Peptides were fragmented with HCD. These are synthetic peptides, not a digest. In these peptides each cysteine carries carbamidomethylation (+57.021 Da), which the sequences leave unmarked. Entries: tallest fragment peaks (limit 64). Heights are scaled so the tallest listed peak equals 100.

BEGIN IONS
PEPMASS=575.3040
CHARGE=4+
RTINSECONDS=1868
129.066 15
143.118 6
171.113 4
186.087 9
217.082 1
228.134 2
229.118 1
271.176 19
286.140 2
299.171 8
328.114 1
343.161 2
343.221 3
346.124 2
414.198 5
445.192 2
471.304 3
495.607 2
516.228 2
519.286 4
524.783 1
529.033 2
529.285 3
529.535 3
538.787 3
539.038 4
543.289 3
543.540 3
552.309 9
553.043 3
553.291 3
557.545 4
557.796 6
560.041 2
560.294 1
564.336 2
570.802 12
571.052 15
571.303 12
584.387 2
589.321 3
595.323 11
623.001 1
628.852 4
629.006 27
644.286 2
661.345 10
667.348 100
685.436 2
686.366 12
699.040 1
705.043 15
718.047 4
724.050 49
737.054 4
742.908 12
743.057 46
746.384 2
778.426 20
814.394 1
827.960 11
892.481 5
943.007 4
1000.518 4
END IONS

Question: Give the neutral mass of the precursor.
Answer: The value is 2297.187 Da, the product of (m/z − 1.00728) and 4.

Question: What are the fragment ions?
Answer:
- 471.304: y4
- 584.387: y5 +L
- 685.436: y6 +T
- 343.221: y6++
- 564.336: y10++
- 628.852: y11++ +E
- 686.366: y12++ +D
- 742.908: y13++ +L
- 495.607: y13+++
- 778.426: y14++ +A
- 519.286: y14+++
- 827.960: y15++ +V
- 552.309: y15+++
- 892.481: y16++ +E
- 595.323: y16+++
- 943.007: y17++ +T
- 629.006: y17+++
- 1000.518: y18++ +D
- 667.348: y18+++
- 705.043: y19+++ +L
- 529.033: y19++++
- 724.050: y20+++ +G
- 543.289: y20++++
- 743.057: y21+++ +G
- 557.545: y21++++
- 129.066: b2 +AG
- 186.087: b3 +G
- 299.171: b4 +L
- 414.198: b5 +D
- 644.286: b7 +TE
- 814.394: b9 +VA
- 271.176: a4
- 570.802: parent-H2O++++
- 571.052: parent-NH3++++
- 143.118: internal GL-CO
- 171.113: internal GL
- 217.082: internal DT
- 228.134: internal GGL
- 229.118: internal LD
- 286.140: internal GLD
- 328.114: internal DTE-H2O
- 343.161: internal GGLD
- 346.124: internal DTE
- 445.192: internal DTEV
- 529.285: y19++++ iso1
- 529.535: y19++++ iso2
- 543.540: y20++++ iso1
- 557.796: y21++++ iso1
- 571.303: parent-NH3++++ iso1

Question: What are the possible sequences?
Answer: AGGLDTEVALDEGKQETLAKPR
ID confidence: near certain